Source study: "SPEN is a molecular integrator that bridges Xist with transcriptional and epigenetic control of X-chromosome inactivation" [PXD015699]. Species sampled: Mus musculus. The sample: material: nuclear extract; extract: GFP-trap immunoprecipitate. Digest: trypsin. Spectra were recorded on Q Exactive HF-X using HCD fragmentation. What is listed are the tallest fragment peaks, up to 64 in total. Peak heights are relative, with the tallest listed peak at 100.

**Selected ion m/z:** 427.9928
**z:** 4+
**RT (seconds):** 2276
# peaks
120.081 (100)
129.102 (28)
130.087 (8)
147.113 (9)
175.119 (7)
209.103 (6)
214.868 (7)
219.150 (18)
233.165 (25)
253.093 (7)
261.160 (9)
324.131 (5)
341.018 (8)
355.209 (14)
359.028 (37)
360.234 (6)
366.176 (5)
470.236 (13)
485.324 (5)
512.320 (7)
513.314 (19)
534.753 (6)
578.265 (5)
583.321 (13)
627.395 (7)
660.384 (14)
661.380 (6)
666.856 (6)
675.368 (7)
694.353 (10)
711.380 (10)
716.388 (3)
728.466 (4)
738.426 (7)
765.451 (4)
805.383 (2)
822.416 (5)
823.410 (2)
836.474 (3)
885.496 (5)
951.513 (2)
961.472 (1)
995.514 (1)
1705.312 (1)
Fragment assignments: imm(F) at 120.081 | y1-H2O at 129.102 | y1-NH3 at 130.087 | y1 at 147.113 | internal HA at 209.103 | a2 at 233.165 | internal DH at 253.093 | b2 at 261.160 | internal DHA at 324.131 | y3 at 355.209 | internal IDH at 366.176 | y4 at 470.236 | y5 at 583.321 | y12-NH3^2 at 666.856 | y12^2 at 675.368 | y6-NH3 at 694.353 | y6 at 711.380 | y13-NH3^2 at 716.388 | y7-NH3 at 822.416
Top hit: LFVIRGSPQQIDHAK
Estimated probability: 0.99
Elemental formula: C77H125N23O21; Monoisotopic mass: 1707.9420 Da; Mass error: +0.0 ppm; Share of listed intensity explained: 61%; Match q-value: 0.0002; Protein: Far upstream element-binding protein 2 (Khsrp, Q3U0V1)